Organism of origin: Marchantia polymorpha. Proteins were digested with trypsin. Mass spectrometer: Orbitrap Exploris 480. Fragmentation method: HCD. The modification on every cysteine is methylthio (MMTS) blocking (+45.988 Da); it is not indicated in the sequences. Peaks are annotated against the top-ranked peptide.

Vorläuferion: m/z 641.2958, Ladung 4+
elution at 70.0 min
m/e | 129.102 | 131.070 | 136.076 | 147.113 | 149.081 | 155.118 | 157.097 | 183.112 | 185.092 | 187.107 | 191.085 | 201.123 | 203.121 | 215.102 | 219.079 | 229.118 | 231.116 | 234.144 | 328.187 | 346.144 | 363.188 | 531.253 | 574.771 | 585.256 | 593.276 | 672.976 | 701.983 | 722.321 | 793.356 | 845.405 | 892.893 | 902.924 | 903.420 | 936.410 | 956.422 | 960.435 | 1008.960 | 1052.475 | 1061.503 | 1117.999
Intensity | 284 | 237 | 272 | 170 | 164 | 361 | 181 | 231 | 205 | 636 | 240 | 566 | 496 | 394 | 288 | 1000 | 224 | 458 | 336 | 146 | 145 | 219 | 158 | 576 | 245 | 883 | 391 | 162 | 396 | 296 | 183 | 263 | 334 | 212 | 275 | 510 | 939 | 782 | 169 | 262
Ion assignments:
129.102: y1-H2O
136.076: imm(Y)
147.113: y1
157.097: SP-CO internal
185.092: SP internal
187.107: DV-CO internal
191.085: MS-CO internal
201.123: a2
203.121: VM-CO internal
215.102: DV internal
219.079: MS internal
229.118: b2
231.116: VM internal
234.144: y2
328.187: b3
346.144: DVM internal
363.188: y3
593.276: y5
672.976: y17^3
701.983: y18^3
722.321: y6
793.356: y7
845.405: y14^2
902.924: y15^2
903.420: y15^2 13C
956.422: y8
960.435: y16^2
1008.960: y17^2
1052.475: y18^2
1117.999: y19^2
Suggested sequence: IDVMSPDDTLRPEHYAETEESK, 99%
Modified residues: none | Formula: C108H168N28O42S | Monoisotopic mass: 2561.1592 Da | Precursor error: -2.0 ppm | Intensity explained: 82% | Bond coverage: 14 of 21 | Measured neutral mass: 2561.154 Da